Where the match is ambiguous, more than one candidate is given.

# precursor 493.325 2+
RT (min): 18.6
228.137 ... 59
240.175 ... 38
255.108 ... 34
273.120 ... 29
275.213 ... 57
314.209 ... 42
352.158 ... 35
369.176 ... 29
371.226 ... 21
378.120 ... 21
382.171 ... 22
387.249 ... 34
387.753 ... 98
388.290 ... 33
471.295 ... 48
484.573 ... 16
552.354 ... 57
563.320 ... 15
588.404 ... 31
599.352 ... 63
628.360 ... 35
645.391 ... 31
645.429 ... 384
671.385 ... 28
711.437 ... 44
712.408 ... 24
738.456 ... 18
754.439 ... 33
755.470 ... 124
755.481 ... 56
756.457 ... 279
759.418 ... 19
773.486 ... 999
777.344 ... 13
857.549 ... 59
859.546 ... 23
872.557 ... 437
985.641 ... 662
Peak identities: internal QGS-H2O = 255.11, internal QGS = 273.12, y(2) = 275.21, y(6)-H2O^2+ = 314.21, internal GSLL = 371.23, y(7)^2+ = 387.25, y(3) = 388.29, y(5) = 588.40, y(6) = 645.43, b(7) = 711.44, y(7)-H2O = 755.48, y(7)-NH3 = 756.46, y(7) = 773.49, y(8) = 872.56, parent = 985.64
Rank 1: LVQGSLLKK - 99%
Modified residues: none
Matched intensity: 78%
Cleavages seen: 6 of 8
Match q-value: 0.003
Observed mass: 984.635 Da
Stretches of unproven order: S5-L6

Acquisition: The sample is from Arabidopsis thaliana. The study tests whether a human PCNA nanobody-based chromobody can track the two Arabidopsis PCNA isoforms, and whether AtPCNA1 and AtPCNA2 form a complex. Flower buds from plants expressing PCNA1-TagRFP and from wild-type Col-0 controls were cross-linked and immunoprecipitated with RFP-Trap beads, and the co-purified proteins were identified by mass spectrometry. Experimental condition: material: flower buds; genotype: pPCNA1-PCNA1-TagRFP expressing; treatment: pull-down with RFP-Trap; extract: formaldehyde cross-linked RFP-Trap immunoprecipitate. Cleavage enzyme: trypsin. The peptides were measured on timsTOF Pro 2.